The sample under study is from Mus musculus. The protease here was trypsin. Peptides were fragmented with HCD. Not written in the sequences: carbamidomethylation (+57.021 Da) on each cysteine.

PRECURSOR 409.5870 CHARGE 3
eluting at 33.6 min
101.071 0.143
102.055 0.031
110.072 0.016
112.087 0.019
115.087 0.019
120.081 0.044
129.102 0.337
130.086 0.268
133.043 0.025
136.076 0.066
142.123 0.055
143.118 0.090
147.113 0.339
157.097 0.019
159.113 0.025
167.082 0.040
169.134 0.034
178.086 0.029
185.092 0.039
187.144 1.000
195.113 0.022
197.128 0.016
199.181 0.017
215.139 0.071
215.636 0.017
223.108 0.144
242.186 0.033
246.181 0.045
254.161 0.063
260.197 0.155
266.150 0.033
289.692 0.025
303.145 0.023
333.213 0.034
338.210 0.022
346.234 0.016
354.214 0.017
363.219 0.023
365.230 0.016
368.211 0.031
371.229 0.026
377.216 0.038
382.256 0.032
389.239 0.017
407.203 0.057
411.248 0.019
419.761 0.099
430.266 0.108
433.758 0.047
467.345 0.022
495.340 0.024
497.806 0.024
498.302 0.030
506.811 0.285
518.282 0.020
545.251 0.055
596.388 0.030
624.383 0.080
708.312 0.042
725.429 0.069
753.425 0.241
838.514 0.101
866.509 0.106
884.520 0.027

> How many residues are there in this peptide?
Peptide length = 10 residues.

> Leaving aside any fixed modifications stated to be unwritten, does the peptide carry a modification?
No, nothing to report.

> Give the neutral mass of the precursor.
By the relation M = (m/z − 1.00728) × 3, M is 1225.739 Da.

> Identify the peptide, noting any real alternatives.
TLPRKIEELK (almost certain, 99%)

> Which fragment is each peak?
immonium E 102.055
immonium R-NH3 112.087
y1-H2O 129.102
y1-NH3 130.086
y1 147.113
a2 187.144
b2-H2O 197.128
b2 215.139
y2-H2O 242.186
int. PR 254.161
y2 260.197
b5-H2O²⁺ 289.692
y8³⁺ 338.210
b6-H2O²⁺ 346.234
y3-H2O 371.229
int. PRK 382.256
y3 389.239
b7-NH3²⁺ 411.248
b7²⁺ 419.761
int. LPRK 495.340
y8-H2O²⁺ 497.806
y8-NH3²⁺ 498.302
y8²⁺ 506.811
y4 518.282
b5 596.388
int. PRKIE 624.383
int. PRKIEE 753.425
b7 838.514